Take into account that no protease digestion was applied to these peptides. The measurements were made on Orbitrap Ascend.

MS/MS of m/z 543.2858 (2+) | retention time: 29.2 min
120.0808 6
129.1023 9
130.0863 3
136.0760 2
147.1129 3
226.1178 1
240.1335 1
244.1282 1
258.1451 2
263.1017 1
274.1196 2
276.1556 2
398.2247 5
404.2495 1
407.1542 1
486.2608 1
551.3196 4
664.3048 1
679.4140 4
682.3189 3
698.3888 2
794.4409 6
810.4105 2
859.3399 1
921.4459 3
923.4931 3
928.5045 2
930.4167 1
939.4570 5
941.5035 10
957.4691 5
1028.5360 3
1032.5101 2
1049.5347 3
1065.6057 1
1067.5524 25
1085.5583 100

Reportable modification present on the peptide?
Nope.

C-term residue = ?
Lysine (K).

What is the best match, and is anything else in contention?
GSFDKFKEK
Probability correct: 0.99

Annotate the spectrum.
120.08 -> imm F; 129.10 -> y1-H2O; 130.09 -> y1-NH3; 147.11 -> y1; 258.15 -> y2-H2O; 274.12 -> b3-H2O; 276.16 -> y2; 404.25 -> y3; 407.15 -> b4; 551.32 -> y4; 664.30 -> b6-H2O; 679.41 -> y5; 682.32 -> b6; 794.44 -> y6; 810.41 -> b7; 921.45 -> b8-H2O; 923.49 -> y7-H2O; 939.46 -> b8; 941.50 -> y7; 1028.54 -> y8; 1085.56 -> prec

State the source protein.
Superoxide dismutase [Mn], mitochondrial (SOD2, P04179), residues 126 to 134.